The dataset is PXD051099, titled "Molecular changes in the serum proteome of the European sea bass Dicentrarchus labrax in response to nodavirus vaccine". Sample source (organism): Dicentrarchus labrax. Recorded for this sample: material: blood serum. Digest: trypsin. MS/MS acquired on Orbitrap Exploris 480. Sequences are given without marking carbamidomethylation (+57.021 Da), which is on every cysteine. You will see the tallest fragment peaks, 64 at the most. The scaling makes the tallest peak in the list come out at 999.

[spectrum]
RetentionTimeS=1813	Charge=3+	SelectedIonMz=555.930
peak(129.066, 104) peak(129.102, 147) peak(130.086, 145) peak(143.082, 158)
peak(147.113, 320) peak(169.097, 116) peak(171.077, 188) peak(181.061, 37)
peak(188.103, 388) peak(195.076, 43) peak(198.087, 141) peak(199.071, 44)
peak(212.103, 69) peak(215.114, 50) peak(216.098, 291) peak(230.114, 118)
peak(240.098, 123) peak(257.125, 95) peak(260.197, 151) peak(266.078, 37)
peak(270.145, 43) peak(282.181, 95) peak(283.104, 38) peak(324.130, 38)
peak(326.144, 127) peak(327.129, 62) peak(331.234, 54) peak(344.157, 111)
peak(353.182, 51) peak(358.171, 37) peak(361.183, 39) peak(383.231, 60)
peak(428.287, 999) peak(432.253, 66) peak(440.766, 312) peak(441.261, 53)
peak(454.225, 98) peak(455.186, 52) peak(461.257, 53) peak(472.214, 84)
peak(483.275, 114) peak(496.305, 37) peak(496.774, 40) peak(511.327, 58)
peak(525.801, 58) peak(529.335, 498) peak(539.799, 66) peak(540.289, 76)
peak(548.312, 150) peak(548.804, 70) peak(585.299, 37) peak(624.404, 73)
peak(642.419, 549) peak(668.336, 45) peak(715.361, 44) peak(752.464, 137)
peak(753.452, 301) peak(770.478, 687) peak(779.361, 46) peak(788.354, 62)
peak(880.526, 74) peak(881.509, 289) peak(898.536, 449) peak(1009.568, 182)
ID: CLRPCTVNEELM(ox)K - probable, 90%
Matched intensity: 9% | Taxon: Dicentrarchus labrax | Precursor neutral mass: 1664.768 Da
Peak assignments: 147.113: y1, 779.361: y6, 344.157: b5^2, 788.354: b6, 129.102: y1-H2O, 130.086: y1-NH3, 715.361: y6-CH4SO